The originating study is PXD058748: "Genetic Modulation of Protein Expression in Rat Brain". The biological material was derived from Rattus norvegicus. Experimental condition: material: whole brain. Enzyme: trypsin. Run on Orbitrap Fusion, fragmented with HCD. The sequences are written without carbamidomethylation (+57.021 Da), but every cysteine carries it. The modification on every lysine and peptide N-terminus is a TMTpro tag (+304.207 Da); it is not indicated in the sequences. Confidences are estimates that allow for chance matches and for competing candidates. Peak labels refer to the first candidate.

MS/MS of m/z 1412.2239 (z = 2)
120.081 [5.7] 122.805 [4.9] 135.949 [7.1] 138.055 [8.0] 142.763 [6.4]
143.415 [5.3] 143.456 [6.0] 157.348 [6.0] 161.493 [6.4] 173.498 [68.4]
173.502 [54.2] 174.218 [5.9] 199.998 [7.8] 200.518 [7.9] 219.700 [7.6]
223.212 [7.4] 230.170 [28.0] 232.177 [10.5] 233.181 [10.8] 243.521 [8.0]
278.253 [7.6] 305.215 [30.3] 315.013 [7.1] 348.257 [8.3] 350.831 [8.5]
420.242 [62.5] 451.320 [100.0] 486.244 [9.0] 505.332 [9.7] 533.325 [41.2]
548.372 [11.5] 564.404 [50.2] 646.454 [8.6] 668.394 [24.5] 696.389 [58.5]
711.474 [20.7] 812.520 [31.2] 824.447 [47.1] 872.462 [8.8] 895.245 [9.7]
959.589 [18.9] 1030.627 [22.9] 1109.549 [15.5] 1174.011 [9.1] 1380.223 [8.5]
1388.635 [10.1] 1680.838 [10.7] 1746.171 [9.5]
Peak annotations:
451.320 y1
420.242 b1
696.389 b3
564.404 y2
824.447 b4
533.325 b2
812.520 y4
305.215 intact tag
668.394 a3
1030.627 y6
711.474 y3
959.589 y5
1109.549 b7-64
1388.635 b9
505.332 a2
1380.223 prec-64(2+)
120.081 Imm-F
Peptide candidates:
  DLYQM[Oxidation]SDSQLYEAFTFLK (confidence 0.99)
Mods: oxidation on M5
Formula: C117[13C]14H197N23[15N]4O39S
Monoisotopic mass: 2822.4334 Da
Precursor mass error: -0.0 ppm
Matched intensity: 60%
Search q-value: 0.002
Source protein: Dihydropyrimidinase-related protein 1 (Crmp1, Q62950)
Position in protein: 172-189
Organism: Rattus norvegicus
Measured neutral mass: 2822.433 Da
Residues whose order the peaks leave open: M5-Q9, L10-E12